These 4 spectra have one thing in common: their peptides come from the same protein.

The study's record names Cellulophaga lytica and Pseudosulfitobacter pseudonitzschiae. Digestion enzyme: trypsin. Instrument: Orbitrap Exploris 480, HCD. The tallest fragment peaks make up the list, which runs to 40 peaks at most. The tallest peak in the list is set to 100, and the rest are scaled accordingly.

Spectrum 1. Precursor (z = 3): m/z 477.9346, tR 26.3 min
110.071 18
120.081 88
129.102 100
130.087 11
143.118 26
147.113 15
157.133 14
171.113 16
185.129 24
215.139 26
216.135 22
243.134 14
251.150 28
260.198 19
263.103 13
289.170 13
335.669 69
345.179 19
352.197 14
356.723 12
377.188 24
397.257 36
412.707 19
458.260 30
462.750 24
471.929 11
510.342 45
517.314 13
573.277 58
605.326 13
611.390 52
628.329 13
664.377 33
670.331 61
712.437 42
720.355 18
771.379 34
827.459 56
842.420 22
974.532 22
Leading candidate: SKELFDTTLHLK, very strong, 99%
What each peak is:
  110.071 imm H
  120.081 imm F
  129.102 y1-H2O
  130.087 y1-NH3
  147.113 y1
  215.139 int TL
  216.135 b2
  243.134 int EL
  251.150 int LH
  260.198 y2
  263.103 int FD
  345.179 b3
  352.197 int TLH
  356.723 y6^2
  397.257 y3
  458.260 b4
  471.929 p-H2O^3
  510.342 y4
  605.326 b5
  611.390 y5
  712.437 y6
  720.355 b6
  827.459 y7
  974.532 y8
Another precursor seems to contribute: IATPPWDR (2+, m/z 478.25): b2 185.129, y4 573.277, y5 670.331, y6 771.379, y7 842.420

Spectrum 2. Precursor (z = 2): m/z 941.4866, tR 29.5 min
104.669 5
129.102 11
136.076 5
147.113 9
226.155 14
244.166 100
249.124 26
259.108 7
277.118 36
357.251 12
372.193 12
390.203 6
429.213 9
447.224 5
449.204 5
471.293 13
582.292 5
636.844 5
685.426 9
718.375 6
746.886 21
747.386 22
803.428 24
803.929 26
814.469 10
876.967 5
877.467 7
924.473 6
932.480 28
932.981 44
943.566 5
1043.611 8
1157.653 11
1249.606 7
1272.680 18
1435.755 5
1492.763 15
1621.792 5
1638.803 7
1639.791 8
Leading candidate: EFLGYDNTKETINLPK, very strong, 99%
What each peak is:
  129.102 y1-H2O
  136.076 imm Y
  147.113 y1
  226.155 y2-H2O
  244.166 y2
  249.124 a2
  259.108 b2-H2O
  277.118 b2
  357.251 y3
  372.193 b3-H2O
  390.203 b3
  429.213 b4-H2O
  447.224 b4
  449.204 int LGYD
  471.293 y4
  636.844 y11^2
  685.426 y6
  718.375 y12^2
  746.886 y13^2
  747.386 y13^2 isotope
  803.428 y14^2
  803.929 y14^2 isotope
  814.469 y7
  876.967 y15^2
  877.467 y15^2 isotope
  932.480 p-H2O^2
  932.981 p-H2O^2 isotope
  1043.611 y9
  1157.653 y10
  1272.680 y11
  1435.755 y12
  1492.763 y13
  1638.803 b14

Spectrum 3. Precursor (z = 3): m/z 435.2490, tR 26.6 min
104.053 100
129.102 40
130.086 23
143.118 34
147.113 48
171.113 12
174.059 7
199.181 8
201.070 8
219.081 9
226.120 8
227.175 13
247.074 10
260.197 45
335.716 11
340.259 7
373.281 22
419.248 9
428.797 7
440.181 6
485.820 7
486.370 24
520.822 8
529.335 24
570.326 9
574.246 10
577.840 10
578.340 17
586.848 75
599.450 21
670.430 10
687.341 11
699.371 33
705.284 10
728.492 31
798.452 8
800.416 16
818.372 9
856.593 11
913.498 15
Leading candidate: MDSNKEILLLK, very strong, 99%
What each peak is:
  104.053 imm M
  129.102 y1-H2O
  130.086 y1-NH3
  147.113 y1
  199.181 int IL-CO
  219.081 a2
  227.175 int IL
  247.074 b2
  260.197 y2
  340.259 int ILL
  373.281 y3
  428.797 y7^2
  485.820 y8^2
  486.370 y4
  520.822 y9-NH3^2
  529.335 y9^2
  577.840 y10-H2O^2
  578.340 y10-NH3^2
  586.848 y10^2
  599.450 y5
  705.284 b6
  728.492 y6
  818.372 b7
  856.593 y7

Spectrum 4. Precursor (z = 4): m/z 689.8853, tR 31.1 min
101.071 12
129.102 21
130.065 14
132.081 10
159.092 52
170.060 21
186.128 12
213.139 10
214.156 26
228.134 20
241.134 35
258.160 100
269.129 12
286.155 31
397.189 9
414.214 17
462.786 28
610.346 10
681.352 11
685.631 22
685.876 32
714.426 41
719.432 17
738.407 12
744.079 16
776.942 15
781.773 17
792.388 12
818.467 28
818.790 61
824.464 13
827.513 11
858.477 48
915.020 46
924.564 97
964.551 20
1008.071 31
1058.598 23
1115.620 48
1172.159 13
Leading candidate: WVQINTSVIYDKEQKPIGAQGIIR, very strong, 99%
What each peak is:
  101.071 imm Q
  159.092 imm W
  228.134 int VQ
  258.160 a2
  286.155 b2
  397.189 b3-NH3
  414.214 b3
  462.786 y9^2
  610.346 y16^3
  685.631 p-NH3^4
  685.876 p-NH3^4 isotope
  714.426 y7
  719.432 y13^2
  744.079 y20^3
  776.942 y14^2
  781.773 y21^3
  824.464 y22^3
  827.513 y8
  858.477 y15^2
  915.020 y16^2
  924.564 y9
  964.551 y17^2
  1008.071 y18^2
  1058.598 y19^2
  1115.620 y20^2
  1172.159 y21^2

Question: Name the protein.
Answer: histidine kinase (Celly_1239, F0RGN8, Cellulophaga lytica).

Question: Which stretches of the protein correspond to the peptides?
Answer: MDSNKEILLLK (1-11), SKELFDTTLHLK (32-43), EFLGYDNTKETINLPK (89-104), WVQINTSVIYDKEQKPIGAQGIIR (143-166).

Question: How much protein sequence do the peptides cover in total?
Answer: 63 of 660 residues, which is 10%.